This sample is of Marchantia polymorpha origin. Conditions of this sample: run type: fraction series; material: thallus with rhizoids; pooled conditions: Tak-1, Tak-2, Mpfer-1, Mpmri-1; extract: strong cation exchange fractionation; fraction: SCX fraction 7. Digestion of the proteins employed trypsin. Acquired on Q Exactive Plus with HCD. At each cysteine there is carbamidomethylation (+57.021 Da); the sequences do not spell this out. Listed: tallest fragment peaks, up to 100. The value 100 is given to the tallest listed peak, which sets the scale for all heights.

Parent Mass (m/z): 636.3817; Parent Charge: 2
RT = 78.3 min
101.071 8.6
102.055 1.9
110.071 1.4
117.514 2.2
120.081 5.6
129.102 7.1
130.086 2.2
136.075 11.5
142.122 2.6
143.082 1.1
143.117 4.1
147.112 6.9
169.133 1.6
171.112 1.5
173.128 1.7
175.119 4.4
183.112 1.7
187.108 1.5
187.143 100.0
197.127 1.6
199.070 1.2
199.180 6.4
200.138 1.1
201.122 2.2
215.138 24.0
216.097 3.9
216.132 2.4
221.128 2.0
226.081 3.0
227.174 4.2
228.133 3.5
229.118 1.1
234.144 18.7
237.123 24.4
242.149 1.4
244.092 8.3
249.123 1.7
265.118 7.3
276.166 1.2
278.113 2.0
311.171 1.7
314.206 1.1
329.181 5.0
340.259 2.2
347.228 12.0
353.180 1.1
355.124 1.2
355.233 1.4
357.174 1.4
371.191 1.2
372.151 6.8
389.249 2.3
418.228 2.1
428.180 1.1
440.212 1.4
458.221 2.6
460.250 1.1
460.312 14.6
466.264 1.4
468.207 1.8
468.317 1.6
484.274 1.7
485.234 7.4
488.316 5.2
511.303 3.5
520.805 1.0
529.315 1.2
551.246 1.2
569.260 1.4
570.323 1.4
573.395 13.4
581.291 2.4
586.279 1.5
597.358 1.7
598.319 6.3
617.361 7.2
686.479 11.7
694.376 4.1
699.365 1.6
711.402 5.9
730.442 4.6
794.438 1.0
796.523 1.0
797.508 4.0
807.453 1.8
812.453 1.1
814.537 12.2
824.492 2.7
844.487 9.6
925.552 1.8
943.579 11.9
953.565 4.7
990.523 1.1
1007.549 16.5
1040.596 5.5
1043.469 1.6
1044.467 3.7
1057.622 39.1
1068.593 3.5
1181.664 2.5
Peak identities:
101.071 imm(Q)
102.055 imm(E)
129.102 y1-H2O
130.086 y1-NH3
147.112 y1
173.128 internal LS-CO
183.112 internal LS-H2O
187.143 a2
197.127 b2-H2O
199.180 internal II-CO
200.138 internal LN-CO
201.122 internal LS
215.138 b2
216.097 internal NE-CO
216.132 y2-H2O
226.081 internal NE-H2O
227.174 internal II
228.133 internal LN
234.144 y2
242.149 internal QI
244.092 internal NE
311.171 b3-H2O
314.206 internal LLS
329.181 b3
340.259 internal IIL
347.228 y3
353.180 internal EQI-H2O
355.233 internal QII
357.174 internal LNE
371.191 internal EQI
372.151 internal NEQ
440.212 b4-H2O
458.221 b4
460.312 y4
468.317 internal QIIL
484.274 internal EQII
485.234 internal LNEQ
520.805 y9-NH3²⁺
529.315 y9²⁺
569.260 b5-NH3
573.395 y5
586.279 b5
686.479 y6
699.365 b6
794.438 b7-H2O
796.523 y7-H2O
797.508 y7-NH3
812.453 b7
814.537 y7
943.579 y8
1040.596 y9-NH3
1057.622 y9
Best match: TLNEQIILLSK, probability 99%
Chemical formula: C57H102N14O18
Theoretical neutral mass: 1270.7497 Da
Mass error: -0.6 ppm
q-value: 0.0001
Another precursor seems to contribute: TYYNLEVLTR/2 at m/z 636.33, with y1 175.119, b2 265.118, y2 276.166, y3 389.249, b3 428.180, y4 488.316, y5 617.361, y6 730.442, y7 844.487, y8 1007.549